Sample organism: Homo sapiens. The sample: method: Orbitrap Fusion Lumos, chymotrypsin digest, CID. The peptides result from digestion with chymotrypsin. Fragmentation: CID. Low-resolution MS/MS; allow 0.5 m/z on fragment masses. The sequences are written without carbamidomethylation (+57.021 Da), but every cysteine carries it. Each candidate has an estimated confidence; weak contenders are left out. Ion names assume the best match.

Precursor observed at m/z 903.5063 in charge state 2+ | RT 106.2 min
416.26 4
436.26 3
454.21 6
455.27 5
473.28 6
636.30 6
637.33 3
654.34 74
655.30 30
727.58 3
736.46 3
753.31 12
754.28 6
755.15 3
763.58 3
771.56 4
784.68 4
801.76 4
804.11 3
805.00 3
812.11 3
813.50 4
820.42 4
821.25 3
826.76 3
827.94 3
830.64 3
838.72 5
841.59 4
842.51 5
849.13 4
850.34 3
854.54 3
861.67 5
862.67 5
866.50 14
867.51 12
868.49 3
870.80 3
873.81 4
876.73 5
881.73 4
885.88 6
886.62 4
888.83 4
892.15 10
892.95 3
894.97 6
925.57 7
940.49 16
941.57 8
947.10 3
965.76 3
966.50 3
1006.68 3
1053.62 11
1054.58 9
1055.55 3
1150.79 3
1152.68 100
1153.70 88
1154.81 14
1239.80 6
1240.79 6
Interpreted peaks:
y4-H2O+ 436.26
y4+ 454.21
y6-H2O+ 636.30
y6+ 654.34
y6+ iso1 655.30
y7+ 753.31
y7+ iso1 754.28
b8+ 841.59
y8+ 866.50
b9+ 940.49
b9+ iso1 941.57
b10+ 1053.62
b10+ iso1 1054.58
b11+ 1152.68
b11+ iso1 1153.70
b12+ 1239.80
b12+ iso1 1240.79
Proposed sequence: GTQVVEKVVLVSLQSGY
Match probability: 90%
Precursor mass error: +2.5 ppm
Matched intensity: 66%
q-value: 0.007
Source protein: Complement C3 (C3, P01024)
Precursor neutral mass: 1804.998 Da
Residues whose order the peaks leave open: G1-V8, Q14-Y17